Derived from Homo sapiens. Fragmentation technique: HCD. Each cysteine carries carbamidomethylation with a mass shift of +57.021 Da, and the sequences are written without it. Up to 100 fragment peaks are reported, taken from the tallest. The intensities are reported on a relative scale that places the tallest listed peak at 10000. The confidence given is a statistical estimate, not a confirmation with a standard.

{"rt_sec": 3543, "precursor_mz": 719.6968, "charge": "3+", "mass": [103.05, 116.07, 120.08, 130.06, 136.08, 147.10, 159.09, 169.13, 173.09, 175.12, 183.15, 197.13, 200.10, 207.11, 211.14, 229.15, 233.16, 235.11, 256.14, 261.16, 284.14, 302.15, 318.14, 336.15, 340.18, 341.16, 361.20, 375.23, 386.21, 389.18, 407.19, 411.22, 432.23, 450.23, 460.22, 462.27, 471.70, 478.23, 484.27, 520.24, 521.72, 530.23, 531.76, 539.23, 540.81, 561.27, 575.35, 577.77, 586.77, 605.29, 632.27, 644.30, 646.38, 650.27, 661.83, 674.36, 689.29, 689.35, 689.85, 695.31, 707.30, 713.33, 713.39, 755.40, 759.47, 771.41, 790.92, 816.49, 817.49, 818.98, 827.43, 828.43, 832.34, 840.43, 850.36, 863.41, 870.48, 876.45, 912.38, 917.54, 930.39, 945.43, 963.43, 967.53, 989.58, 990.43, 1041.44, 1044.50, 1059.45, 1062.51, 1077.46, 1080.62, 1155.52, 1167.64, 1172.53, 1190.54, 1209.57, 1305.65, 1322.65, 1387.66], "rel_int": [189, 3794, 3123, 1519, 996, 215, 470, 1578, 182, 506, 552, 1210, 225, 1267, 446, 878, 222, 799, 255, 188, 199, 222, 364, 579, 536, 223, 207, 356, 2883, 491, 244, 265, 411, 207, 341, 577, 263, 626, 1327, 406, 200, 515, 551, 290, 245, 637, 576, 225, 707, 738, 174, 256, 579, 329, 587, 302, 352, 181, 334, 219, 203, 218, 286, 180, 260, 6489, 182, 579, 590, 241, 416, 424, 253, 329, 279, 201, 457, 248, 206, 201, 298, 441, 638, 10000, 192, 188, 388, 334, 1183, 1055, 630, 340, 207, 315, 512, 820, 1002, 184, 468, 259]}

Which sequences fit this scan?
{"AYTAAGDGPWSLPVPLEAWR": "99%"}

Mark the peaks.
136.08 → immonium Y
159.09 → immonium W
169.13 → int PV-CO
173.09 → int TA
175.12 → y1
183.15 → int LP-CO
197.13 → int PV
200.10 → int AAG
207.11 → a2
211.14 → int LP
235.11 → b2
256.14 → int PW-CO
284.14 → int PW
318.14 → b3-H2O
336.15 → b3
340.18 → int PLE
341.16 → int GPW
361.20 → y2
386.21 → y6++
389.18 → b4-H2O
407.19 → b4
411.22 → int PLEA
432.23 → y3
450.23 → a5
460.22 → b5-H2O
478.23 → b5
484.27 → y8++
540.81 → y9++
561.27 → y4
632.27 → b7-H2O
650.27 → b7
674.36 → y5
689.29 → b8-H2O
707.30 → b8
771.41 → y6
840.43 → y15++
870.48 → y7
967.53 → y8
990.43 → b10
1059.45 → b11-H2O
1077.46 → b11
1080.62 → y9
1167.64 → y10
1172.53 → b12-H2O
1190.54 → b12

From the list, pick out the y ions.
y1, y2, y3, y4, y5, y6, y7, y8, y9, y10 and y15.